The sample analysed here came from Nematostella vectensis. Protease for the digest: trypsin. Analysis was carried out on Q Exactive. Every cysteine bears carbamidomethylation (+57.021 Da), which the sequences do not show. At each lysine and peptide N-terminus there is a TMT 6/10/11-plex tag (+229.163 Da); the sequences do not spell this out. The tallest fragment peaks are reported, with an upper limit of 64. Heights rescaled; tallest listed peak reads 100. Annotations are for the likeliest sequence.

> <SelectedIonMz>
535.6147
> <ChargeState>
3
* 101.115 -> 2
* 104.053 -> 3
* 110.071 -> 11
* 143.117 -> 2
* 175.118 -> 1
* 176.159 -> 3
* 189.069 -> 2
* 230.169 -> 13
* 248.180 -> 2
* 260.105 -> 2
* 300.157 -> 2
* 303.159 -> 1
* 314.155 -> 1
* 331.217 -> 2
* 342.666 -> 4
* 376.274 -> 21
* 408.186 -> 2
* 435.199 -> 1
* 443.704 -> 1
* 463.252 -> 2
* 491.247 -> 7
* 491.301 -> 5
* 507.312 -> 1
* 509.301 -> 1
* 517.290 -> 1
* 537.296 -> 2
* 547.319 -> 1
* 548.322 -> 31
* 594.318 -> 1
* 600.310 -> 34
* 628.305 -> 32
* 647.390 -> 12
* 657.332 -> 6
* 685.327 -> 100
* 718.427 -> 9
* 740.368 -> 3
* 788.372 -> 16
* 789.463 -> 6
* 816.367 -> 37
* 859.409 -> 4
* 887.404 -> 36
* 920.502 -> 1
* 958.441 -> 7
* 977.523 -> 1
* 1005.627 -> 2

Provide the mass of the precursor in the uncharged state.
1603.822 Da, from (m/z − 1.00728) × 3.

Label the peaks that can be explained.
immonium M = 104.053, immonium H = 110.071, int. GM = 189.069, tag ion = 230.169, int. GMA = 260.105, b1 = 331.217, y1 = 376.274, b6-H2O++ = 435.199, a2 = 463.252, b2 = 491.247, y2 = 491.301, y3 = 548.322, a3 = 600.310, b3 = 628.305, y4 = 647.390, a4 = 657.332, b4 = 685.327, y5 = 718.427, a5 = 788.372, y6 = 789.463, b5 = 816.367, a6 = 859.409, b6 = 887.404, y7 = 920.502, b7 = 958.441, y8 = 977.523

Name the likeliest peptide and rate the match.
#1 TCHGMAAVGDK	almost certain